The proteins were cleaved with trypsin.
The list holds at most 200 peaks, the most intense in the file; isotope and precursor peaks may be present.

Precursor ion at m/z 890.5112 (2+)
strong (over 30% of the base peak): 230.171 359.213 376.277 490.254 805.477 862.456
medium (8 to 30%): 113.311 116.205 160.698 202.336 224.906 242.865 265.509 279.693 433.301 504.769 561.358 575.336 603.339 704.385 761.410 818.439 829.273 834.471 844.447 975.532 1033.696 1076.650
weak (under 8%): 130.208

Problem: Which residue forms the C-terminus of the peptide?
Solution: That is lysine (K).

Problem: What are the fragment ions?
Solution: y1 +K[TMT6plex] = 376.28; y2 +G = 433.30; y3 +Q = 561.36; y5 +PF = 805.48; b1 +[TMT6plex]-E = 359.21; b2 +M = 490.25; b3 +L = 603.34; b4 +T = 704.39; b5 +G = 761.41; b6 +T = 862.46; b7 +L = 975.53; b6-H2O = 844.45; a3 = 575.34; tag ion = 230.17

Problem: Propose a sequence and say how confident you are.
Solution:
1. [TMT6plex]-EMLTGTLPFQGK[TMT6plex], 99%